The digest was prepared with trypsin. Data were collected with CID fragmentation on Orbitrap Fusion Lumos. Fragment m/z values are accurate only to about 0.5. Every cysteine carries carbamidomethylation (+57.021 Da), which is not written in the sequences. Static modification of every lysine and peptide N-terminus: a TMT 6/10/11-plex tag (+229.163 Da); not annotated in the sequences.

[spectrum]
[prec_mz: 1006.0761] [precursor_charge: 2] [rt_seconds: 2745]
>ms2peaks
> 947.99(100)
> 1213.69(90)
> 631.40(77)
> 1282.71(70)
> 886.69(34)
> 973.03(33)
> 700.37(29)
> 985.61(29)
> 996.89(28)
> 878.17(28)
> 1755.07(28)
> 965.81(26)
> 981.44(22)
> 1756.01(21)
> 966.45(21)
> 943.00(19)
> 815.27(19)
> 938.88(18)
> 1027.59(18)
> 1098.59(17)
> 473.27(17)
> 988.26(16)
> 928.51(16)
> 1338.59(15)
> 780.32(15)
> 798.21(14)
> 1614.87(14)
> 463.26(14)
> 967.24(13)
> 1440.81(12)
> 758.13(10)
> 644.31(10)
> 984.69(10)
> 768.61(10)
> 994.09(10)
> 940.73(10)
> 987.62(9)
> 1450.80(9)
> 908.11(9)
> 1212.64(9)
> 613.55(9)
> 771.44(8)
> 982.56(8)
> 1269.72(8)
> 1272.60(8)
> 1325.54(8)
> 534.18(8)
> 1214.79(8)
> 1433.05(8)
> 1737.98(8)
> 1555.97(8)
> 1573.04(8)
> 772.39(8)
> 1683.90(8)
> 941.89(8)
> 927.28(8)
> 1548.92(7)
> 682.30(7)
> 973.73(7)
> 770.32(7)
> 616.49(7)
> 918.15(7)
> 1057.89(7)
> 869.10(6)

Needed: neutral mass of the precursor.
2010.138 Da, i.e. (m/z − 1.00728) × 2.

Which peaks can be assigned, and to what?
463.26 is y2 +SK; 534.18 is y3 +A; 631.40 is y4 +P; 644.31 is b2 +GK; 886.69 is b4 +IE; 985.61 is b5 +V; 1098.59 is b6 +L; 1213.69 is b7 +D; 1548.92 is b10 +S(ph)PA; 700.37 is y5-H3PO4; 780.32 is y5-H2O; 815.27 is y6-H3PO4; 928.51 is y7-H3PO4; 1027.59 is y8-H3PO4; 1269.72 is y10-H3PO4; 1282.71 is b8-H3PO4; 1450.80 is b10-H3PO4; 616.49 is a2; 996.89 is precursor-H2O^2+; 1214.79 is b7 M+1

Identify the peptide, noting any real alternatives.
GKIEVLDS(ph)PASK 0.99